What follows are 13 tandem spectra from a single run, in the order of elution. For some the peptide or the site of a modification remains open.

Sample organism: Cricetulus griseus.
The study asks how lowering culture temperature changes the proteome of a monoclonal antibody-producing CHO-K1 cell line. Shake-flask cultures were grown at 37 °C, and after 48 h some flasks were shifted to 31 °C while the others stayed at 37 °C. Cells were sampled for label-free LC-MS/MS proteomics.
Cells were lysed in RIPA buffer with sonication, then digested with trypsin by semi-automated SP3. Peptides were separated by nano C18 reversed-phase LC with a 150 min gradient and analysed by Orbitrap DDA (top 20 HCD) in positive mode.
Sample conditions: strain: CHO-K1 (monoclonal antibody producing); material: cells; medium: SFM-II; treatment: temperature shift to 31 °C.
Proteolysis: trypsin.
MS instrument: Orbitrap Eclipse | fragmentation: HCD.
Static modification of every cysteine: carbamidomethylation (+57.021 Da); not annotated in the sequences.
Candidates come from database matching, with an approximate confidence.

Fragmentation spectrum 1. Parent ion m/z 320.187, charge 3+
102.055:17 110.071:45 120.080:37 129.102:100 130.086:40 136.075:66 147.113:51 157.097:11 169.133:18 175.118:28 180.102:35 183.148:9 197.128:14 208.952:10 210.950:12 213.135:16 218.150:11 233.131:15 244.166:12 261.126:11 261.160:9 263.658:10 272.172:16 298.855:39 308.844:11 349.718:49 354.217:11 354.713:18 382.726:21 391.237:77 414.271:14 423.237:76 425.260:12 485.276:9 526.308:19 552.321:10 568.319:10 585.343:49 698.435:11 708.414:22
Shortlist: {"IM[Oxidation]LNRPAK": "70%", "IM[Oxidation]INRPAK": "30%"}
These differ only by I and L, which have the same mass.
Neutral mass: 957.539 Da
Explained peaks (top candidate): y1-H2O 129.102 | y7-CH4SO++ 391.237 | y7++ 423.237 | y1 147.113 | y5 585.343 | y6++ 349.718 | y1-NH3 130.086 | p-CH4SO+++ 298.855 | a2 233.131 | b2-CH4SO 197.128 | b2 261.126 | y2 218.150 | y6 698.435 | y5-NH3 568.319

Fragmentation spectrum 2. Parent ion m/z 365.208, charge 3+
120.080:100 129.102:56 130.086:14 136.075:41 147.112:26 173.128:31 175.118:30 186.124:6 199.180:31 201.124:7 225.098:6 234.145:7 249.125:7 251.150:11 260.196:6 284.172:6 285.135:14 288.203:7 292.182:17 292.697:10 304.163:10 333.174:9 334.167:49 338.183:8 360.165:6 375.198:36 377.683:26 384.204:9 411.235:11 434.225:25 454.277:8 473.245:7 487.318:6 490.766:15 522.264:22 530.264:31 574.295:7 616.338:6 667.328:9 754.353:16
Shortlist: {"LLLSHGSNPR": "99%"}
Formula: C47H80N16O14
Calculated mass: 1092.6040 Da
Bonds covered: 7 of 9
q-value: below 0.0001
Neutral mass: 1092.602 Da
Explained peaks: y6++ 334.167 | a2 199.180 | y5 530.264 | y1 175.118 | y7++ 377.683 | y8++ 434.225 | y7 754.353 | y9++ 490.766 | y6 667.328 | int. LSH 338.183 | y4 473.245
Likely co-fragmented peptide: NKPAYFAER, 3+, precursor 365.86. Ions: y2 304.163 | y3 375.198 | b4 411.235 | y4 522.264 | b5 574.295

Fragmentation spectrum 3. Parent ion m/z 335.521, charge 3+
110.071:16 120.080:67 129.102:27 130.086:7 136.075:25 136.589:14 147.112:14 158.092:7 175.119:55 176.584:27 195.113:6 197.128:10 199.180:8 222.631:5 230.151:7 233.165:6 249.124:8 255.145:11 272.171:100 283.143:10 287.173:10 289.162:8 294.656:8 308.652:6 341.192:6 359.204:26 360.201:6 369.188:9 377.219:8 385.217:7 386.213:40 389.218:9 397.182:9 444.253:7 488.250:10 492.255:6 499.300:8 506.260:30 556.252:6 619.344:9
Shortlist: {"KTFEINPR": "99%"}
Formula: C45H73N13O13
Calculated mass: 1003.5451 Da
Bonds covered: 6 of 7
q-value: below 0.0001
Neutral mass: 1003.541 Da
Explained peaks: y2 272.171 | Imm-F 120.080 | y1 175.119 | y3 386.213 | b4 506.260 | b3-H2O 359.204 | y2++ 136.589 | y2-NH3 255.145 | b4-H2O 488.250 | b5 619.344 | y3-NH3 369.188 | y4 499.300 | int. TF 249.124 | b3 377.219 | y1-NH3 158.092 | b2 230.151

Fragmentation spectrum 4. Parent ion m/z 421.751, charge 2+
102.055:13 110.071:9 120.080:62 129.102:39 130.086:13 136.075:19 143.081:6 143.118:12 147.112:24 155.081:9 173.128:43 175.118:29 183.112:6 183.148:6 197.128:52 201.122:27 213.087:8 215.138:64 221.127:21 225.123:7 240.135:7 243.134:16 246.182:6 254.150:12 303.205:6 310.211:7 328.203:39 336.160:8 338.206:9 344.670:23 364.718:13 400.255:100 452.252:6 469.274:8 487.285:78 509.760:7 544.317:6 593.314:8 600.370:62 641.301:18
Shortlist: {"ELLSPGVK": "99%"}
Formula: C38H67N9O12
Calculated mass: 841.4909 Da
Bonds covered: 6 of 7
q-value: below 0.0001
Neutral mass: 841.487 Da
Explained peaks: y4 400.255 | y5 487.285 | a2 215.138 | y6 600.370 | int. LS-CO 173.128 | y1-H2O 129.102 | int. LS 201.122 | y1 147.112 | b2 243.134 | a1 102.055 | y1-NH3 130.086 | int. PGV 254.150 | b3-H2O 338.206 | int. PG 155.081 | y5-H2O 469.274 | b2-H2O 225.123 | y3 303.205 | y2 246.182 | int. LS-H2O 183.112

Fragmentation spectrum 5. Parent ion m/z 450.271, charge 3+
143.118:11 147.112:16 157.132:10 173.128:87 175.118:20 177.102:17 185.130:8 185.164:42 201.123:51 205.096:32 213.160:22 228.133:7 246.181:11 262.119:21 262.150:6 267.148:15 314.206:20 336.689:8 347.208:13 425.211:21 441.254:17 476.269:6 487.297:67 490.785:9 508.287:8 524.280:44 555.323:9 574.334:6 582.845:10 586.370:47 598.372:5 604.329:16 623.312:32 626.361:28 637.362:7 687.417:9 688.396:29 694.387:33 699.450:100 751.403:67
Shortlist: {"ALALVPGTPTRPR": "90%"}
Formula: C60H105N19O16
Calculated mass: 1347.7987 Da
Bonds covered: 5 of 12
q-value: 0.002
Neutral mass: 1347.791 Da
Explained peaks: y5 626.361 | y1 175.118 | y8++ 441.254 | y11++ 582.845 | a2 157.132 | y9++ 490.785 | b2 185.130 | y11-NH3++ 574.334
Likely co-fragmented peptide: FGGIVYSR, 2+, precursor 449.74. Ions: b2 205.096 | b3 262.119 | y2 262.150 | y3 425.211 | y4 524.280 | y5 637.362 | y6 694.387 | y7 751.403

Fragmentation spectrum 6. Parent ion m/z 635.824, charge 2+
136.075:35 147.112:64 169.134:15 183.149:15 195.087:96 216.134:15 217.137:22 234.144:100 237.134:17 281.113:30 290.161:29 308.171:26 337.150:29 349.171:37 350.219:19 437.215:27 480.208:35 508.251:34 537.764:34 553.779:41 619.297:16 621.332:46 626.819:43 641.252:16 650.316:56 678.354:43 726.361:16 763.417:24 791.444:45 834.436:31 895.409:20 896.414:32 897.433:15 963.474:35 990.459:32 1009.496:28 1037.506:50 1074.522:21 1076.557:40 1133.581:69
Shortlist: {"HGLEAIGIMDSK": "99%"}
Formula: C54H91N15O18S
Calculated mass: 1269.6387 Da
Bonds covered: 11 of 11
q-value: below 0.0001
Neutral mass: 1269.633 Da
Explained peaks: y2 234.144 | b2 195.087 | y11 1133.581 | y1 147.112 | y6 650.316 | b10 1037.506 | b6 621.332 | b8 791.444 | b7 678.354 | p-H2O++ 626.819 | y10 1076.557 | y3 349.171 | y4 480.208 | y9 963.474 | b5 508.251 | y8 834.436 | b3-H2O 290.161 | b4 437.215 | b3 308.171 | y2-H2O 216.134

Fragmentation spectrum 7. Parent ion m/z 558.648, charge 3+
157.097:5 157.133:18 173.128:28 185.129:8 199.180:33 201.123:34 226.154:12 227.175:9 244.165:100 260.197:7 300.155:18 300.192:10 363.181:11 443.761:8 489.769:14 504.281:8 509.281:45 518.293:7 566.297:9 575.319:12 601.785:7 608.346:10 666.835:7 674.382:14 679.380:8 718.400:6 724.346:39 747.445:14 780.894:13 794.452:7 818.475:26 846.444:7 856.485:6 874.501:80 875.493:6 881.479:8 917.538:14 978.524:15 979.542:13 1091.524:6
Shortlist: {"LANGGLGLPSSVVPGHAK": "90%"}
Formula: C74H124N22O22
Calculated mass: 1672.9261 Da
Bonds covered: 6 of 17
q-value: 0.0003
Neutral mass: 1672.922 Da
Explained peaks: y5 509.281 | y2-NH3 201.123 | a2 157.133 | y10 978.524 | y10++ 489.769 | y6 608.346 | b7-NH3 566.297 | y9 881.479 | b8-NH3 679.380 | b2 185.129 | y8 794.452
Likely co-fragmented peptide: SLVAFLKDPK, 2+, precursor 559.33. Ions: y2 244.165 | b3 300.192 | b5 518.293 | y7 818.475 | b8 874.501 | y8 917.538

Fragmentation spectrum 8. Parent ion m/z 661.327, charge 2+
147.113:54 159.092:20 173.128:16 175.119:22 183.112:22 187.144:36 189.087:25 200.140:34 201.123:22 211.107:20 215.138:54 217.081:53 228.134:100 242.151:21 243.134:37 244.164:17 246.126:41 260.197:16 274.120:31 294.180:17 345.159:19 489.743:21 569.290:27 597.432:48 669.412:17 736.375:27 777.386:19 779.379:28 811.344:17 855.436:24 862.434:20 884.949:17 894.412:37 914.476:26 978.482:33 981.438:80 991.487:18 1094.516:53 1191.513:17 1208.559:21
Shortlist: {"INLSDMQMEIK": "99%"}
Formula: C55H96N14O19S2
Calculated mass: 1320.6418 Da
Bonds covered: 7 of 10
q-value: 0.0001
Neutral mass: 1320.639 Da
Explained peaks: b2 228.134 | y8 981.438 | y1 147.113 | y9 1094.516 | y7 894.412 | a2 200.140 | y6 779.379 | y10 1208.559 | b2-NH3 211.107 | y2 260.197

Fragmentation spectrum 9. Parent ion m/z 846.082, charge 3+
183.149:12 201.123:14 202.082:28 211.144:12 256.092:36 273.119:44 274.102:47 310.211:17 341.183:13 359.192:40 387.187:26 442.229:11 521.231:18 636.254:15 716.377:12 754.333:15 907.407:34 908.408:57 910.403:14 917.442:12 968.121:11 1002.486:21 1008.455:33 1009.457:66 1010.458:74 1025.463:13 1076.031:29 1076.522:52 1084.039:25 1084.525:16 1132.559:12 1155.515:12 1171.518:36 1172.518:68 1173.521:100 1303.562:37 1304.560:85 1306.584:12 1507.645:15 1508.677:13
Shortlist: {"SNAIFGLGLLAEHGGCPAQDHFPK": "60%", "another sequence or form": "40%"}
Neutral mass: 2535.224 Da
Explained peaks: b3 273.119 | b3-NH3 256.092 | y20++ 1076.031 | b2 202.082 | y19++ 1002.486 | y17++ 917.442 | y21++ 1132.559
Likely co-fragmented peptide: GTDIMYTGTIDCWR, 2+, precursor 844.87. Ions: b3 274.102 | b4 387.187 | y3 521.231 | y4 636.254 | y7 907.407 | y8 1008.455 | y9 1171.518

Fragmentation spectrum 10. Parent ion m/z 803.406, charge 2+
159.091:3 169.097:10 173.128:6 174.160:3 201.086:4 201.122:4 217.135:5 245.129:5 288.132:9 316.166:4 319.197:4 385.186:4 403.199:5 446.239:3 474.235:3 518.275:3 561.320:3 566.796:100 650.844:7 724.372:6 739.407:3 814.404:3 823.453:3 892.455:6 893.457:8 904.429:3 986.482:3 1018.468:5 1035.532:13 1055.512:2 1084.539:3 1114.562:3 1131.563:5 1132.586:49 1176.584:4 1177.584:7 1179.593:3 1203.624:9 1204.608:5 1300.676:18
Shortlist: {"ASFPAPPDYVLETAK": "99%"}
Formula: C75H112N16O23
Calculated mass: 1604.8086 Da
Bonds covered: 8 of 14
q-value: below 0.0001
Neutral mass: 1604.797 Da
Explained peaks: y10++ 566.796 | y10 1132.586 | y12 1300.676 | y9 1035.532 | int. PA 169.097 | y11 1203.624 | b3-H2O 288.132 | y12++ 650.844 | y13++ 724.372 | int. FP 245.129 | b4 403.199 | int. FPA 316.166 | b4-H2O 385.186 | y3 319.197 | y2-NH3 201.122 | y9++ 518.275 | y5 561.320 | y7 823.453 | b5 474.235 | a5 446.239

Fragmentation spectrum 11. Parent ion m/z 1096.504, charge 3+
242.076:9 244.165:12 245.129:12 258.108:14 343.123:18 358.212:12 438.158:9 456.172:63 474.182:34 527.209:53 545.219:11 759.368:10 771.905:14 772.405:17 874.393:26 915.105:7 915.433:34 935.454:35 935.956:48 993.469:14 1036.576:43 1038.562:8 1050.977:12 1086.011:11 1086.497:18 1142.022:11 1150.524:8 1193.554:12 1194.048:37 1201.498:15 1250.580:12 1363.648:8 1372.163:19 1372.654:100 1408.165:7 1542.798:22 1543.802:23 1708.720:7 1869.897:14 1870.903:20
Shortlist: {"[Acetyl]-AGSDTAPFLSQADDPDDGPASGHPGLSGPLGNPK": "90%"}
Formula: C140H211N39O53
Calculated mass: 3286.5014 Da
Bonds covered: 10 of 33
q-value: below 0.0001
Neutral mass: 3286.490 Da
Explained peaks: b5-H2O 456.172 | b6-H2O 527.209 | y20++ isotope 935.956 | y11 1036.576 | y20++ 935.454 | b5 474.182 | y17 isotope 1543.802 | y17 1542.798 | y20 isotope 1870.903 | y28++ 1372.163 | y17++ isotope 772.405 | y20 1869.897 | y17++ 771.905 | b3 258.108 | y25++ 1193.554 | y3 358.212 | y2 244.165 | int. PF 245.129 | y23++ 1086.011 | b6 545.219 | y28-NH3++ 1363.648

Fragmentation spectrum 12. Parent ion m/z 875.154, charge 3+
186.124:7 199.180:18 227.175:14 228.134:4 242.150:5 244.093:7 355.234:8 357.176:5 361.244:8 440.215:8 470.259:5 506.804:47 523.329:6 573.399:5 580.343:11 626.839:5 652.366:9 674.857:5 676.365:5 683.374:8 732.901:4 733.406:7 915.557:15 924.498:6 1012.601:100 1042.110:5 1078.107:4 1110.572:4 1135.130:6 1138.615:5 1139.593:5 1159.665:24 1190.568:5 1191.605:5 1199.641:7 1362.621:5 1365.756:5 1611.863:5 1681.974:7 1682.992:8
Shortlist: {"ILQDASEGKPVLNVFPGGLDLVTLK": "99%"}
Formula: C120H199N29O36
Calculated mass: 2622.4633 Da
Bonds covered: 12 of 24
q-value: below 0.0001
Neutral mass: 2622.440 Da
Explained peaks: y10 1012.601 | y10++ 506.804 | y11 1159.665 | a2 199.180 | y9 915.557 | b2 227.175 | y11++ 580.343 | b3 355.234 | y3 361.244 | int. PGGLD 440.215 | b13++ 683.374 | int. GK 186.124 | int. QD 244.093 | y16 1681.974 | b14++ isotope 733.406 | y22++ 1135.130 | int. LQD 357.176 | int. LQ 242.150 | b13 1365.756 | y5 573.399 | b15 1611.863 | b11 1138.615 | b13-NH3++ 674.857 | y20++ 1042.110 | b4 470.259 | b14++ 732.901 | int. LN 228.134

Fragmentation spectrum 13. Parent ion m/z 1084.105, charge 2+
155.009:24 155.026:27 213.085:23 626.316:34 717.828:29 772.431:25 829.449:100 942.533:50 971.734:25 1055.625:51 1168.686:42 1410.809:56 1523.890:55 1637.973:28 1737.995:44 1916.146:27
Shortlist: {"DSNLTLLNQLLLGLQQDLR": "90%"}
Formula: C94H163N27O31
Calculated mass: 2166.2008 Da
Bonds covered: 8 of 18
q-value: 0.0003
Neutral mass: 2166.195 Da
Explained peaks: y7 829.449 | y12 1410.809 | y13 1523.890 | y9 1055.625 | y8 942.533 | y15 1737.995 | y10 1168.686 | b6-H2O 626.316 | y6 772.431